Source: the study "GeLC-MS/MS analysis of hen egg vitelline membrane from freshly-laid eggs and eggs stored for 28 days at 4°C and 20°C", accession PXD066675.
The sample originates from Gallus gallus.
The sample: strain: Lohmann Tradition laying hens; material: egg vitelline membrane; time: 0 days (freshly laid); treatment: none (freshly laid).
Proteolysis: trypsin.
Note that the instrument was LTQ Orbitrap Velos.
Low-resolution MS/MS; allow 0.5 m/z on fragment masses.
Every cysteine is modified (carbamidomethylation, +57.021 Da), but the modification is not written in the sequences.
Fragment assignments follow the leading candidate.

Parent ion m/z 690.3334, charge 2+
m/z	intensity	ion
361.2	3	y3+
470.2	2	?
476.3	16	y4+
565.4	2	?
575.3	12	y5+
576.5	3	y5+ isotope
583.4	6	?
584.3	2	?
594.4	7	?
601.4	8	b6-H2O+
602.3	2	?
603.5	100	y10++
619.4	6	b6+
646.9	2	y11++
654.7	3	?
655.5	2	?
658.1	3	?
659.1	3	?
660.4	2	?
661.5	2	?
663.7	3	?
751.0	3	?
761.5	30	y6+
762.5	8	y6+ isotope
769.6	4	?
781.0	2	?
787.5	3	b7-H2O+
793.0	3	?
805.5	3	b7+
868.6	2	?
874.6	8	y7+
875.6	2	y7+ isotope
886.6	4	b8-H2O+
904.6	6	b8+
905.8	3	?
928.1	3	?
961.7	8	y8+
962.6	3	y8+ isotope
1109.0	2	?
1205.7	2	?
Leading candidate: SSPFSIWVN(deam)GER - 0.98
Modified residues: deamidation on N9 | Monoisotopic mass: 1378.6517 Da | Precursor mass error: +0.4 ppm | Matched intensity: 79% | Bonds covered: 8 of 11 | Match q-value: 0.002 | Observed mass: 1378.652 Da